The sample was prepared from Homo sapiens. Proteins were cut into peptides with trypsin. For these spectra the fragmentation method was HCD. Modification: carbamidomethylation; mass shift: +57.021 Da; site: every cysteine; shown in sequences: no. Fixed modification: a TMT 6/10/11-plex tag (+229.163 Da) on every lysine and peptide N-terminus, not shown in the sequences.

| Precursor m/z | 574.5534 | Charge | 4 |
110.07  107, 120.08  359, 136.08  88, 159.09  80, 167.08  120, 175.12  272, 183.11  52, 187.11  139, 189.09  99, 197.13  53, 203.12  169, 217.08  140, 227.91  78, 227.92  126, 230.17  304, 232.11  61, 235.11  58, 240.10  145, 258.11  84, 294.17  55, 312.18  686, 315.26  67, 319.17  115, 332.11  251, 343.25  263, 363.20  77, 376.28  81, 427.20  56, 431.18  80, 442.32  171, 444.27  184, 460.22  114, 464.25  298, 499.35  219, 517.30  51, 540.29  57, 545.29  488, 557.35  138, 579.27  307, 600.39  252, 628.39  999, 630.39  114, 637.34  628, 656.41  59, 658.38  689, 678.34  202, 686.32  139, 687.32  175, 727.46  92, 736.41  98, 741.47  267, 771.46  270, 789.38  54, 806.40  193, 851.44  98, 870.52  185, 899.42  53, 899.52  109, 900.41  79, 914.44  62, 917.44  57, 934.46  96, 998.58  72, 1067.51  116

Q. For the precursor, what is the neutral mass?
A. With 1.00728 as the proton mass, (m/z − 1.00728) × 4 = 2294.184 Da.

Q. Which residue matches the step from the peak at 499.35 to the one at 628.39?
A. Observed 129.04, residue mass 129.04, matched to glutamate (E).

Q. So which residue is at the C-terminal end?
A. Arginine, written R.

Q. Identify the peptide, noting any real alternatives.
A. IVGELEQMVSEDVPLDHR
Probability: 99%

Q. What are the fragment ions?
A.
mz,ion
628.39,b4
312.18,y2
637.34,y5
230.17,intact tag
175.12,y1
741.47,b5
343.25,b1
600.39,a4
332.11,int SED
499.35,b3
870.52,b6
442.32,b2
1067.51,y9
319.17,y5++
110.07,immonium H
851.44,y7
736.41,y6
431.18,int VSED
998.58,b7
315.26,a1
540.29,y4
427.20,y3
294.17,y2-H2O

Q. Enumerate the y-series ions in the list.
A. y1, y2, y3, y4, y5, y6, y7 and y9.

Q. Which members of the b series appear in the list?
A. b1, b2, b3, b4, b5, b6 and b7.